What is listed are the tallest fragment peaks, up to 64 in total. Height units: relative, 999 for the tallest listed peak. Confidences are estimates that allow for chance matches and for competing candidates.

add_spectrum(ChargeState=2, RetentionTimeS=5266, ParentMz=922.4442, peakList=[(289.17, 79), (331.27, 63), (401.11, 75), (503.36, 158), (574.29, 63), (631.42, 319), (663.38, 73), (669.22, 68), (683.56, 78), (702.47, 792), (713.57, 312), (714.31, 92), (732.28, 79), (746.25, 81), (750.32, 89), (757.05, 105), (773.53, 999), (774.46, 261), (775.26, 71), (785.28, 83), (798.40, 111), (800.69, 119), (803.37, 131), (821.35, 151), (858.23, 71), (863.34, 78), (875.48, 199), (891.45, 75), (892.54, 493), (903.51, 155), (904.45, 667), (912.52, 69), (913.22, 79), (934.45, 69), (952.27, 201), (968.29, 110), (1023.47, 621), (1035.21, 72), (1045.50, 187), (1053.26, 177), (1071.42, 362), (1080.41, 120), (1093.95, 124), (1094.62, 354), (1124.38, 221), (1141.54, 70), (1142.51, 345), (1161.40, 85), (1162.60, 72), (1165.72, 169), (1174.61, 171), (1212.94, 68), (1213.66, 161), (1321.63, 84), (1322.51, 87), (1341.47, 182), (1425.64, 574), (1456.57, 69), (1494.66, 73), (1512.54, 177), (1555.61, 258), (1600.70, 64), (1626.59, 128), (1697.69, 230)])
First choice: DESSPYAAMLAAQDVAAK[Label:13C(6)]
How sure: 90%
PTMs: a heavy SILAC label on K18
Precursor error: -1.4 ppm
Explained intensity: 36%
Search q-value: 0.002
Measured neutral mass: 1842.874 Da
Order not fixed by the main ion series: D1-E2, P5-Y6, L10-K18
Ion assignments: 401.11 is b_4-H2O; 503.36 is y_10-H2O^2+; 574.29 is y_12-H2O^2+; 713.57 is y_14^2+; 732.28 is b_7-H2O; 750.32 is b_7; 757.05 is y_15^2+; 800.69 is y_16^2+; 803.37 is b_8-H2O; 821.35 is b_8; 875.48 is y_9-NH3; 892.54 is y_9; 913.22 is precursor-H2O^2+; 934.45 is b_9-H2O; 952.27 is b_9; 1023.47 is y_10; 1094.62 is y_11; 1165.72 is y_12; 1425.64 is y_14; 1494.66 is y_15-H2O; 1512.54 is y_15

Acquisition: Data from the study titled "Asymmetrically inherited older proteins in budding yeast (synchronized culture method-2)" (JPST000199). Sample source (organism): Saccharomyces cerevisiae. Sample details: run type: fraction series; material: daughter cells; time: one synchronized cell cycle from virgin G1 cells; fraction: 1. Protein digestion was performed with trypsin. The instrument in this experiment was LTQ Orbitrap. Fragment masses are of low resolution, good to about 0.5 m/z.